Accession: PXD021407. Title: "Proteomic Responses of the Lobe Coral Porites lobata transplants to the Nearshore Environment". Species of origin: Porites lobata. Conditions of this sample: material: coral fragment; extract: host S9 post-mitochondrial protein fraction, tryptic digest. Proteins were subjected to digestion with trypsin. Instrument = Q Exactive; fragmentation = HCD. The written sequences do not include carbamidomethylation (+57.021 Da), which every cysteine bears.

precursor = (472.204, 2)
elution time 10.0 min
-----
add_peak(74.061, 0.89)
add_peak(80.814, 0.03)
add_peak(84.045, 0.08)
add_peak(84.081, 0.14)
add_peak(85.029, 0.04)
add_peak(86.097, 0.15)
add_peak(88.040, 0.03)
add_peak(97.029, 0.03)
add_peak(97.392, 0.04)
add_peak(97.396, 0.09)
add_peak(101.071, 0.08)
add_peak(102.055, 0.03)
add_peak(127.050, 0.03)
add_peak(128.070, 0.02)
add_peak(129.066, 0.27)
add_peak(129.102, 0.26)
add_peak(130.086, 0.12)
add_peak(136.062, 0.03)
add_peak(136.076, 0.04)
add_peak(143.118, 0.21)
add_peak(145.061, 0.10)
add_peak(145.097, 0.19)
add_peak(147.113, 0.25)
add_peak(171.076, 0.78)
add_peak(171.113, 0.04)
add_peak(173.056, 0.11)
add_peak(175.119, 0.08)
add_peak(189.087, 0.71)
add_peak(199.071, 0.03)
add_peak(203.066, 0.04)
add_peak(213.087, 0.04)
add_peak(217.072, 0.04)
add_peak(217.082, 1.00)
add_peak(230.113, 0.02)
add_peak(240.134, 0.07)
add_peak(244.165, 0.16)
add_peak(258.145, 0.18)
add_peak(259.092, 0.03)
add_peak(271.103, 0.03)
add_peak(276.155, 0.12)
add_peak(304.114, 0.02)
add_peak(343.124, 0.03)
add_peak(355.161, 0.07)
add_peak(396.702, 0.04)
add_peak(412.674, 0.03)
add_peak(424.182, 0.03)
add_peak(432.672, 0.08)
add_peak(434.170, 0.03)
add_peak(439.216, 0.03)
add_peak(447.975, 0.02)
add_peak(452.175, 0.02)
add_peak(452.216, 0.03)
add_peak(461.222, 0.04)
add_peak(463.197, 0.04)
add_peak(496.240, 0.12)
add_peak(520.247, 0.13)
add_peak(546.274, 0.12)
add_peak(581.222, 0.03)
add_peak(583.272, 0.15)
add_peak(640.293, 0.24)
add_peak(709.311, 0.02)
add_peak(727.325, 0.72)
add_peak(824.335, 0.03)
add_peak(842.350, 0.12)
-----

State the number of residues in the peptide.
9 amino acid residues.

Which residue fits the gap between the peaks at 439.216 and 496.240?
With a residue mass of 57.021, glycine (G) matches the gap of 57.024.

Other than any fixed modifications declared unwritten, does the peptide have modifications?
No modifications to list.

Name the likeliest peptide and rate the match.
TDSGSGYEK (prob. 99%)

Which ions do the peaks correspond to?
[(217.082, "b2"), (74.061, "a1"), (727.325, "y7"), (189.087, "a2"), (129.102, "y1-H2O"), (147.113, "y1"), (640.293, "y6"), (258.145, "y2-H2O"), (583.272, "y5"), (84.081, "K-NH3 immonium"), (496.240, "y4"), (842.350, "y8"), (130.086, "y1-NH3"), (276.155, "y2"), (145.061, "int SG"), (84.045, "E-H2O immonium"), (355.161, "y7-H2O²⁺"), (203.066, "int DS"), (136.076, "Y immonium"), (463.197, "p-H2O²⁺"), (412.674, "y8-H2O²⁺"), (127.050, "int SG-H2O"), (88.040, "D immonium"), (824.335, "y8-H2O"), (343.124, "b4-H2O"), (439.216, "y3"), (199.071, "b2-H2O"), (102.055, "E immonium"), (304.114, "b3"), (709.311, "y7-H2O")]